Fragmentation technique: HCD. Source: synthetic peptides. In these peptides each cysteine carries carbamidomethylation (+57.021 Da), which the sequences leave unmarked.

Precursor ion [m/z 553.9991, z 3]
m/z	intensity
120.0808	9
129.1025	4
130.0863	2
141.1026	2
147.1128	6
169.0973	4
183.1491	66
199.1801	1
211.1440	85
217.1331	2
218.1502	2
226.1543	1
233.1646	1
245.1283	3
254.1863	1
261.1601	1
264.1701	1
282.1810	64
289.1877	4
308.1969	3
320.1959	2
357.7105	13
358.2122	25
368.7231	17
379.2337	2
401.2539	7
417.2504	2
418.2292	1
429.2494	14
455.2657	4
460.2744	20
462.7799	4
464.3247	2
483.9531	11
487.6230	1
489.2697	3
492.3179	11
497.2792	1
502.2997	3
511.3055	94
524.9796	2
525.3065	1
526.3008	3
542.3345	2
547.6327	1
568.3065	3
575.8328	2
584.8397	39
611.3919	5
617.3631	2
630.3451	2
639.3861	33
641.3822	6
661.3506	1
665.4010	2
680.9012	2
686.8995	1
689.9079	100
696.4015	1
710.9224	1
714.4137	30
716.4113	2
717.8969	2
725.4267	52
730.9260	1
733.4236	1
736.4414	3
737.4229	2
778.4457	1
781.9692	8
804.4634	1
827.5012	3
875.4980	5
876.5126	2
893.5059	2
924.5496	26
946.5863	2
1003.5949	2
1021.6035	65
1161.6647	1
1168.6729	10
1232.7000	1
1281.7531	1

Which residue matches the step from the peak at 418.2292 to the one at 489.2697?
The spacing of 71.0405 matches alanine (A), whose residue mass is 71.0371.

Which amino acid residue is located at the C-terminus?
Lysine, symbol K.

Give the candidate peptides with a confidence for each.
PLAPIFPPLPKAEAAK
Posterior probability: 99%

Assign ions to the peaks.
120.0808	imm F
129.1025	y1-H2O
130.0863	y1-NH3
141.1026	int. AP-CO
147.1128	y1
169.0973	int. AP
183.1491	a2
211.1440	b2
217.1331	int. FP-CO
218.1502	y2
226.1543	int. PK
233.1646	int. IF-CO
245.1283	int. FP
254.1863	a3
261.1601	int. IF
264.1701	b3-H2O
282.1810	b3
289.1877	y3
308.1969	int. PPL
357.7105	y7^2
358.2122	int. PIF
379.2337	b4
418.2292	y4
429.2494	int. APIF
455.2657	int. PIFP
460.2744	y13^3
462.7799	y9^2
464.3247	a5
483.9531	y14^3
489.2697	y5
492.3179	b5
502.2997	y10-H2O^2
511.3055	y10^2
568.3065	int. PKAEAA
575.8328	y11-H2O^2
584.8397	y11^2
611.3919	a6
617.3631	y6
639.3861	b6
641.3822	y12^2
665.4010	int. PIFPPL
680.9012	y13-H2O^2
689.9079	y13^2
696.4015	y7-H2O
714.4137	y7
725.4267	y14^2
736.4414	b7
781.9692	y15^2
827.5012	y8
924.5496	y9
1003.5949	y10-H2O
1021.6035	y10
1168.6729	y11
1281.7531	y12